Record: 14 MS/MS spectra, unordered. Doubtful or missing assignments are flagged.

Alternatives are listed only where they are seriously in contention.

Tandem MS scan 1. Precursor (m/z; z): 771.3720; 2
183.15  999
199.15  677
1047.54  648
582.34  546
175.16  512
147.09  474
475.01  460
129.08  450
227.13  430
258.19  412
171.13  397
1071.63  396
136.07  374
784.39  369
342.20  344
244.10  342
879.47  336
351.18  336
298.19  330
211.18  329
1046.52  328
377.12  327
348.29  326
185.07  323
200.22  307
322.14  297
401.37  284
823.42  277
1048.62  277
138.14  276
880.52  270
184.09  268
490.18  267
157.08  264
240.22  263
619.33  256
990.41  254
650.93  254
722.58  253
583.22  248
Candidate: LPSPTSPLS(ph)PHSNK (prob. 0.45); LPSPTS(ph)PLSPHSNK (prob. 0.45); LPS(ph)PTSPLSPHSNK (prob. 0.05)
Same sequence; the site is what is uncertain.
Peaks accounted for, assuming the first:
y1-H2O 129.08
y1 147.09
a2 183.15
b2 211.18
b3 298.19
y3 348.29
y9-H3PO4(2+) 475.01
y5 582.34
y5 13C 583.22
precursor-H3PO4(2+) 722.58
y9 1046.52

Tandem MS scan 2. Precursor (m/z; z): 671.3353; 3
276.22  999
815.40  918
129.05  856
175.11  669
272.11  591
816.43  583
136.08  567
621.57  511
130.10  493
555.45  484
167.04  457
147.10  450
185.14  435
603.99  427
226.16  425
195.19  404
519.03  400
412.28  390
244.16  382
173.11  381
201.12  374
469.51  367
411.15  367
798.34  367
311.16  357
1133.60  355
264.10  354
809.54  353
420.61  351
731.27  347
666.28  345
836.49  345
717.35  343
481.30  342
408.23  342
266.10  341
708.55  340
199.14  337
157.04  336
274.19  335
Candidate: none found

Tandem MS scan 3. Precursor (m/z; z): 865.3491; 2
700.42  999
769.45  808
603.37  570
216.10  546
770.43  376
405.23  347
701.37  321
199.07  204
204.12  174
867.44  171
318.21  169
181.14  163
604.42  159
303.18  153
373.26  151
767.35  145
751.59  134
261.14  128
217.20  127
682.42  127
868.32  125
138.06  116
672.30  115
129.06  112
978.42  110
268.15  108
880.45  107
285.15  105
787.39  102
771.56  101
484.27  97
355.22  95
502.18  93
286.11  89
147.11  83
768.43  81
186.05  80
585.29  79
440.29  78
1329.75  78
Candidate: SQSSDTEQPS(ph)PTSGGGK (prob. 0.98)
Mods: phosphorylation on S10
Peaks accounted for:
y1-H2O 129.06
y1 147.11
b2-NH3 199.07
y2 204.12
b2 216.10
y3 261.14
b3-H2O 285.15
b3 303.18
y4 318.21
b4-NH3 373.26
y5 405.23
y7-H2O 585.29
y7 603.37
y7 13C 604.42
y8-H3PO4 672.30
y9-H3PO4 769.45
y9 867.44
y10-NH3 978.42
y14-H3PO4 1329.75

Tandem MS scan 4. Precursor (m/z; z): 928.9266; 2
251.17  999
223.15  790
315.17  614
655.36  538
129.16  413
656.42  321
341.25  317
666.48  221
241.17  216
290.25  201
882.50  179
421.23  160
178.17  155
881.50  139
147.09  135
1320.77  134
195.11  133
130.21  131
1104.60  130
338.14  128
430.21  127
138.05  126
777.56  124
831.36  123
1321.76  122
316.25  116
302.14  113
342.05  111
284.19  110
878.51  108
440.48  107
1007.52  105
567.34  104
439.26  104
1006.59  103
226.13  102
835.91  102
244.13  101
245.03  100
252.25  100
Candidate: HLSTPSSVS(ph)PEPQDPAK (prob. 0.50); HLSTPSS(ph)VSPEPQDPAK (prob. 0.25); HLSTPS(ph)SVSPEPQDPAK (prob. 0.20); HLST(ph)PSSVSPEPQDPAK (prob. 0.05)
Same sequence; the site is what is uncertain.
Peaks accounted for, assuming the first:
y1-H2O 129.16
y1 147.09
a2 223.15
b2 251.17
y3 315.17
b3 338.14
b4-H2O 421.23
y4 430.21
b4 439.26
y6 655.36
b9-H3PO4 878.51
y8 881.50
b11-H3PO4 1104.60
y13-H3PO4 1320.77
y13-H3PO4 13C 1321.76

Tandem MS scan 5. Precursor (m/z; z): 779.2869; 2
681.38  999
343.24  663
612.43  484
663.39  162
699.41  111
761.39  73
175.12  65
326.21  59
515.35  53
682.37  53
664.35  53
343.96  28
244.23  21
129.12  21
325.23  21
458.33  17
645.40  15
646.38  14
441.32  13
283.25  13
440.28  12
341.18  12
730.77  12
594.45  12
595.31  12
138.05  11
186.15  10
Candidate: no reliable match

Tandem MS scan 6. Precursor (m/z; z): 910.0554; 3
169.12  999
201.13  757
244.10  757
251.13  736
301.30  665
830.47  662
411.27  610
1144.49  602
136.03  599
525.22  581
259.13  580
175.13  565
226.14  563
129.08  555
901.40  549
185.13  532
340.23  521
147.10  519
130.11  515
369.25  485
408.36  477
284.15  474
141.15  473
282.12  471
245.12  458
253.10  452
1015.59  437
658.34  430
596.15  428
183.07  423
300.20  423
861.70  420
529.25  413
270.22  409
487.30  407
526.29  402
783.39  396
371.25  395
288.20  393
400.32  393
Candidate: no reliable match

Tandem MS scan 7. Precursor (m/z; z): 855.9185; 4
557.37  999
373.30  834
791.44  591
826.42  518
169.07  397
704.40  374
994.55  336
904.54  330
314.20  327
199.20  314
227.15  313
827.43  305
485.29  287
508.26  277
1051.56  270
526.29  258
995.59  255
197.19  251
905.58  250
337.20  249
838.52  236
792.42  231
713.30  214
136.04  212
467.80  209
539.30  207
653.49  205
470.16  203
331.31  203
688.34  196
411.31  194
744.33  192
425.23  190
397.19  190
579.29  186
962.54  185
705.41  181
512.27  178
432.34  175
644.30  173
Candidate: unidentified

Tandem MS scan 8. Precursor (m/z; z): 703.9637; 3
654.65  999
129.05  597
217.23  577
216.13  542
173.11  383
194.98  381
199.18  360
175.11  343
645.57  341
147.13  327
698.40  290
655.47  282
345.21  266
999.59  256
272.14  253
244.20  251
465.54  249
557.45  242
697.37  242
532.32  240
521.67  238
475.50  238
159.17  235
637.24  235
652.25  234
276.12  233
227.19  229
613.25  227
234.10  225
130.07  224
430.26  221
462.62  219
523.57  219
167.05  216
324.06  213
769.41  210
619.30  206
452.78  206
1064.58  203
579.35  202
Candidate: SQETSCPS(ph)PASSVASHETPK (prob. 0.40); SQETS(ph)CPSPASSVASHETPK (prob. 0.15); SQET(ph)SCPSPASSVASHETPK (prob. 0.15); SQETSCPSPASS(ph)VASHETPK (prob. 0.10)
Same sequence; the site is what is uncertain.
Peaks accounted for, assuming the first:
y1-H2O 129.05
y1 147.13
y3(2+) or b3(2+) 173.11
b2 216.13
y2-NH3 227.19
y2 244.20
y3 or b3 345.21
y10(2+) 521.67
y11(2+) 557.45
b6-NH3 619.30
y6 698.40
y7 769.41

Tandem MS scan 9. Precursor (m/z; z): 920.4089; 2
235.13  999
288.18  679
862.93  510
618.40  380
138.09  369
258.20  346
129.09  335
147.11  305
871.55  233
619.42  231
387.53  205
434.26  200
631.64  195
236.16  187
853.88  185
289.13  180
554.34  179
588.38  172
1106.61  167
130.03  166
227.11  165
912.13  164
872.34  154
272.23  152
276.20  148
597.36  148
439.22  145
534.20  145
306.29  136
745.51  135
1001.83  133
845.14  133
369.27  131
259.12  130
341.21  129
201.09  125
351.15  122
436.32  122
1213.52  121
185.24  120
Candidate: no confident match

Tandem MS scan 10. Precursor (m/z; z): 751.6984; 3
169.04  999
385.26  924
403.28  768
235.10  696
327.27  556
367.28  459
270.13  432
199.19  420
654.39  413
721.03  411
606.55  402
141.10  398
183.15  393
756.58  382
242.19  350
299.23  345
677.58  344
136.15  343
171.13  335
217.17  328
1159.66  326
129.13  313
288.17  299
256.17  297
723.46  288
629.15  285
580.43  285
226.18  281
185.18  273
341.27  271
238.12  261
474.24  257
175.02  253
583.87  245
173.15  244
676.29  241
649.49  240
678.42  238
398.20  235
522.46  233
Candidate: unassigned

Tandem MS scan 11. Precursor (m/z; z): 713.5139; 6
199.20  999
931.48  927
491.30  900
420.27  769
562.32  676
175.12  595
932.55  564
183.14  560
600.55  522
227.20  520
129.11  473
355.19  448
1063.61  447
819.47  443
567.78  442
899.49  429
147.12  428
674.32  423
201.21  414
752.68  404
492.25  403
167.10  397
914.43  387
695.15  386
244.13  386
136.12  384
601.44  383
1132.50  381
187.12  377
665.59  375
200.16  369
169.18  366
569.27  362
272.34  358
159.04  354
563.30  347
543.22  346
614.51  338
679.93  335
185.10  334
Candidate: no peptide assigned

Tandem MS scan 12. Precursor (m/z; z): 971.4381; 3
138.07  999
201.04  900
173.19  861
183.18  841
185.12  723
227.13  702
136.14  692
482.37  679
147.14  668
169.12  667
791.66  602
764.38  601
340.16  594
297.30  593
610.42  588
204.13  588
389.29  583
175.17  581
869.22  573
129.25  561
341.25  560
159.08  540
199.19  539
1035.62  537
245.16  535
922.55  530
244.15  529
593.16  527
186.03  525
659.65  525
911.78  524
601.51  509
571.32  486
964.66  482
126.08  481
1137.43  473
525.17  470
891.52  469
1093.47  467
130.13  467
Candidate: no reliable match

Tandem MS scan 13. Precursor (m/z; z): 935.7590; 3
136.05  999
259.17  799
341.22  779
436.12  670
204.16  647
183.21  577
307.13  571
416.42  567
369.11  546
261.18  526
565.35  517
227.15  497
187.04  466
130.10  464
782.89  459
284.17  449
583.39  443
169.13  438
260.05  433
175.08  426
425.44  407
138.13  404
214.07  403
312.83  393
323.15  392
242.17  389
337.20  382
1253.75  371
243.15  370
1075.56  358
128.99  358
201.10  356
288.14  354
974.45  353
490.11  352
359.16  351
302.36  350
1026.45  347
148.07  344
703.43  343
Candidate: unidentified

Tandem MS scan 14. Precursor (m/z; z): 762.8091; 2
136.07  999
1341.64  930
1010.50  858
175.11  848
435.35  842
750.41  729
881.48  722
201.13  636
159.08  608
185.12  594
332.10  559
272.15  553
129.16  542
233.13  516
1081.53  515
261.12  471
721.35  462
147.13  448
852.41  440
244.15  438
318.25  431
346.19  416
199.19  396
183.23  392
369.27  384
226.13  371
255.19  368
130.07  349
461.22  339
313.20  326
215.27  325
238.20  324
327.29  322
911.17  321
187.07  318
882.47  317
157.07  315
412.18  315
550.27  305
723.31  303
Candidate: LS(ph)YAEMAEDYPR (prob. 0.98)
Mods: phosphorylation on S2
Peaks accounted for:
Imm-Y 136.07
y1 175.11
b2-H3PO4 183.23
y2 272.15
b3-H3PO4 346.19
y3 435.35
y4 550.27
y6 750.41
y7 881.48
y7 13C 882.47
y8 1010.50
y9 1081.53

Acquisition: Origin (species): Mus musculus. Source instrument: Orbitrap Fusion Lumos. Expect fragment mass errors of up to 0.5 m/z.